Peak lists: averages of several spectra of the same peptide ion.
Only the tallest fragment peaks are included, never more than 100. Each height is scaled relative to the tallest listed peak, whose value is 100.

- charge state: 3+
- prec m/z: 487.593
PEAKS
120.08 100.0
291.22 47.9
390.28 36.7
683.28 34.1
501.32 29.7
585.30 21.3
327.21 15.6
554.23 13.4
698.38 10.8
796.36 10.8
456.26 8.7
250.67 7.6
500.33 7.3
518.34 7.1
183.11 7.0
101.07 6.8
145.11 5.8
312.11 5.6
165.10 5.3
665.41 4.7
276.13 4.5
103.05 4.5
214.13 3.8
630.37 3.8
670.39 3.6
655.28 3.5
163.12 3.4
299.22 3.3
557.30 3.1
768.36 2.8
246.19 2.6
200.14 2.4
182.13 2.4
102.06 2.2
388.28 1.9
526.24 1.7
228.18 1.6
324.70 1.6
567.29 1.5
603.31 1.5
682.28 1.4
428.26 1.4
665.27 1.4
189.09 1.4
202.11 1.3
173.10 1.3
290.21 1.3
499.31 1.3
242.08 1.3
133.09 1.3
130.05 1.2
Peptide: (itraq4)-S(ph)LEELFQVK(itraq4) - confident, 99%
Chemical formula: C58[13C]6H106N13[15N]2O21P
Source protein: Cingulin-like protein 1 (Cgnl1, Q6AW69)
Residues: 678-686
Order not fixed by the main ion series: L2-E3
Peak identities: y1 (291.22), y2 (390.28), y3 (518.34), y4 (665.41), b1 (312.11), b3 (554.23), b4 (683.28), b5 (796.36), y3-18 (500.33), y3-17 (501.32), y4-17^2 (324.70), b2-98 (327.21), b3-98 (456.26), b4-98 (585.30), b4-18 (665.27), b5-98 (698.38), a3 (526.24), a4 (655.28), a5 (768.36), int(FQ) (276.13), imm Q (101.07), imm E (102.06), imm F (120.08), tag ion (145.11)

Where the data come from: The biological material was derived from Mus musculus. Fragmentation method: HCD.